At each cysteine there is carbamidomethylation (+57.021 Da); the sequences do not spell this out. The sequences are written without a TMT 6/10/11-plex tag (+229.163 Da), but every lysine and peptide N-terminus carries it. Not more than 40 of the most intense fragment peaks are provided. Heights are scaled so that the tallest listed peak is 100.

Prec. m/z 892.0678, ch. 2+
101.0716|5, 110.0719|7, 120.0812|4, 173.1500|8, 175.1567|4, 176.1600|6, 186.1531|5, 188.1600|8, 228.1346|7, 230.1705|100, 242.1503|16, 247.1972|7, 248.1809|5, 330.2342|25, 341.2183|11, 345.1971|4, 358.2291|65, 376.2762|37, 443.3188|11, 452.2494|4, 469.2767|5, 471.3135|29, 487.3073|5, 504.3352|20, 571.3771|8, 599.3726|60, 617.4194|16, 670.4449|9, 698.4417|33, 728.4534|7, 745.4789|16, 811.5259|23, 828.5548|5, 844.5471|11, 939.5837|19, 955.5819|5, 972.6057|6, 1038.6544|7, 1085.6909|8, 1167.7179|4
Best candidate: QIQVLQVQLQK
Est. probability: 99%
PTMs: only the fixed ones; Theoretical neutral mass: 1782.1133 Da; Explained intensity: 89%; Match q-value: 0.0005; Protein's organism: Mus musculus; Observed mass: 1782.121 Da
Ion assignments: {"immonium Q": 101.07, "int. QV": 228.13, "cleaved tag": 230.17, "int. IQ": 242.15, "a1": 330.23, "int. IQV": 341.22, "b1": 358.23, "y1": 376.28, "a2": 443.32, "int. QVLQ": 469.28, "b2": 471.31, "y2-NH3": 487.31, "y2": 504.34, "a3": 571.38, "b3": 599.37, "y3": 617.42, "a4": 670.44, "b4": 698.44, "y4-NH3": 728.45, "y4": 745.48, "b5": 811.53, "y5": 844.55, "b6": 939.58, "y6-NH3": 955.58, "y6": 972.61, "b7": 1038.65, "y7": 1085.69}

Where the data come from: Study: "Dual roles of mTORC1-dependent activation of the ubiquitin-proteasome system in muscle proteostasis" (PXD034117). The sample is from Mus musculus. Experimental condition: material: skeletal muscle. Enzymatic digestion was performed using trypsin. Mass spectrometer: Q Exactive HF.